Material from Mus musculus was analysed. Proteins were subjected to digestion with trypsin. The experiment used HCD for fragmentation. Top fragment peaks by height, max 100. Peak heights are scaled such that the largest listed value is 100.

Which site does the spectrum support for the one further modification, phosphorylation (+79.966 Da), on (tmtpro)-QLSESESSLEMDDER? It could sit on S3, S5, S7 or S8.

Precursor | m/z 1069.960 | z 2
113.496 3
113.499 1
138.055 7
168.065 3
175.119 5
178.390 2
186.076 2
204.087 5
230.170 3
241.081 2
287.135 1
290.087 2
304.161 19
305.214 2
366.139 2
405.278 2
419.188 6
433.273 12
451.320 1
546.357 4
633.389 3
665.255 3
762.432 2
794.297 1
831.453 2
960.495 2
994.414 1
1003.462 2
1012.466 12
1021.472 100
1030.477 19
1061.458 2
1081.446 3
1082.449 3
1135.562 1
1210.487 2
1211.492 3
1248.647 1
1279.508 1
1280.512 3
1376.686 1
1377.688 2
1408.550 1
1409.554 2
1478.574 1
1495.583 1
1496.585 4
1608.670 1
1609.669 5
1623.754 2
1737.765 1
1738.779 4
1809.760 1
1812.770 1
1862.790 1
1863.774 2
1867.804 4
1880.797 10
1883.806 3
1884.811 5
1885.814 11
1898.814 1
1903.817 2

Supporting ion data: b3+ at 633.389 and b4+ at 762.432. Fit: S5, not S3. It is S5, and not S7, that fits y9+ at 1081.446 and y10+ at 1210.487. ion(s): y8+ at 994.414, y9+ at 1081.446 and y10+ at 1210.487 | fits: S5 | does not fit: S8. The modification is on S5: (tmtpro)-QLSES(ph)ESSLEMDDER.

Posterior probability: 99%
Fragment ions: 175.12 y1+; 304.16 y2+; 419.19 y3+; 665.26 y5+; 794.30 y6+; 994.41 y8+; 1081.45 y9+; 1210.49 y10+; 433.27 b1+; 546.36 b2+; 633.39 b3+; 762.43 b4+; 287.14 y2-NH3+; 1279.51 y11-H3PO4+; 1408.55 y12-H3PO4+; 1495.58 y13-H3PO4+; 1608.67 y14-H3PO4+; 831.45 b5-H3PO4+; 960.50 b6-H3PO4+; 1376.69 b10-H3PO4+; 1737.77 b13-H3PO4+; 405.28 a1+; 305.21 intact tag; 1082.45 y9+ iso1; 1377.69 b10-H3PO4+ iso1; 1409.55 y12-H3PO4+ iso1